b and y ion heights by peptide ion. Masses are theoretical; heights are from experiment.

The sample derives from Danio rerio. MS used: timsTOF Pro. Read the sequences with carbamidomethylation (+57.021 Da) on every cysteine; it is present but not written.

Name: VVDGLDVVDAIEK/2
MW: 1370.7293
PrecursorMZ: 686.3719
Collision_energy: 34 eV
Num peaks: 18
276.155 9 y2
314.171 34 b3
371.193 100 b4
389.239 61 y3
460.277 73 y4
484.277 53 b5
575.304 72 y5
599.304 23 b6
674.372 79 y6
698.372 44 b7
773.440 71 y7
797.440 16 b8
888.467 80 y8
912.467 25 b9
983.504 25 b10
1001.551 9 y9
1058.573 29 y10
1173.600 67 y11

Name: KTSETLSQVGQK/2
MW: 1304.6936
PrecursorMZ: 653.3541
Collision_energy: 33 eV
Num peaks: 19
230.150 32 b2
317.182 31 b3
332.193 51 y3
431.261 100 y4
446.225 66 b4
547.272 59 b5
559.320 78 y5
646.352 98 y6
660.356 37 b6
747.388 43 b7
759.436 27 y7
860.484 10 y8
875.447 22 b8
974.515 12 b9
989.526 12 y9
1031.537 10 b10
1076.558 12 y10
1159.595 26 b11
1177.606 32 y11

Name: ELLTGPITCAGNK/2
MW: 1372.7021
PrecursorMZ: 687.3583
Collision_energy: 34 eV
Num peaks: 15
243.134 36 b2
318.177 71 y3
356.218 78 b3
389.214 100 y4
457.266 86 b4
514.287 51 b5
549.245 46 y5
611.340 50 b6
650.293 61 y6
763.377 42 y7
860.429 43 y8
917.451 47 y9
1018.499 51 y10
1113.561 12 b11
1131.583 26 y11

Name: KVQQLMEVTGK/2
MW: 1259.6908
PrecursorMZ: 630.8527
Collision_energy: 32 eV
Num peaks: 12
305.182 85 y3
356.229 73 b3
404.250 42 y4
533.293 24 y5
597.372 96 b5
664.333 35 y6
728.412 100 b6
857.455 65 b7
905.476 24 y8
956.523 18 b8
1033.535 22 y9
1132.603 38 y10